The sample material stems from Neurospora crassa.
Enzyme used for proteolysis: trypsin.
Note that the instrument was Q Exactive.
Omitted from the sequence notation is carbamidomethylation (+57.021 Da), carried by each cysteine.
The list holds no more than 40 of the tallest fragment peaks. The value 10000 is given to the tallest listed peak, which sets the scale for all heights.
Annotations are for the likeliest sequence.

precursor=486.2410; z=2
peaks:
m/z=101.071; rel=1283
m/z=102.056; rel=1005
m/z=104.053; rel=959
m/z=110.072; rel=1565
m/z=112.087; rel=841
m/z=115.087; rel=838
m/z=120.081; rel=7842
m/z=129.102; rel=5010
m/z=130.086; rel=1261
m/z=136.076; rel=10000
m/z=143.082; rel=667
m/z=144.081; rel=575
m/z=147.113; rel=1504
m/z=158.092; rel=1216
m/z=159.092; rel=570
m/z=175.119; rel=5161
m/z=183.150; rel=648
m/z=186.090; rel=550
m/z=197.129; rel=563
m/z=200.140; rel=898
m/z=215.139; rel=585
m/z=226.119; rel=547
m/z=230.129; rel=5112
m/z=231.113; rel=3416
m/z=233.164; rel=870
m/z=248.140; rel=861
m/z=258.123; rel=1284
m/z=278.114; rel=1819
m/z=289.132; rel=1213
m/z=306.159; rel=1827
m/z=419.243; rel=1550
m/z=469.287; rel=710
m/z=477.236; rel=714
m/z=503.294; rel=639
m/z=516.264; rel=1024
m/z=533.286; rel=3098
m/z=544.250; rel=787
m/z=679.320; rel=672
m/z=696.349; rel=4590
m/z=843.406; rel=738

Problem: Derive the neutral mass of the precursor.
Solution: 970.467 Da, calculated as (m/z − 1.00728) × 2.

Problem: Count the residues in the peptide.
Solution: 7 residues long.

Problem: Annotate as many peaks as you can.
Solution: y1 +R (175.119), y2 +M (306.159), y3 +I (419.243), y4 +N (533.286), y5 +Y (696.349), y1-NH3 (158.092), y2-NH3 (289.132), y4-NH3 (516.264), y5-NH3 (679.320), b2-H2O (258.123), a1 (101.071), a2 (248.140), p-H2O(2+) (477.236), internal-YN (278.114), immonium M (104.053), immonium R-NH3 (112.087), immonium F (120.081), immonium Y (136.076)

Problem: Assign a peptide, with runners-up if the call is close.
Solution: QFYNIMR
Certainty: high

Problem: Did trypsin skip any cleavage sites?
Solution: Missed sites: 0.

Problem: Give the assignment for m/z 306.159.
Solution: The annotation at m/z 306.159 is y2, which stands for the last 2 residues (MR), charge 1+.

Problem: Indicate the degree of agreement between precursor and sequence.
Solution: The error is -2.1 ppm relative to the theoretical m/z of 486.2420.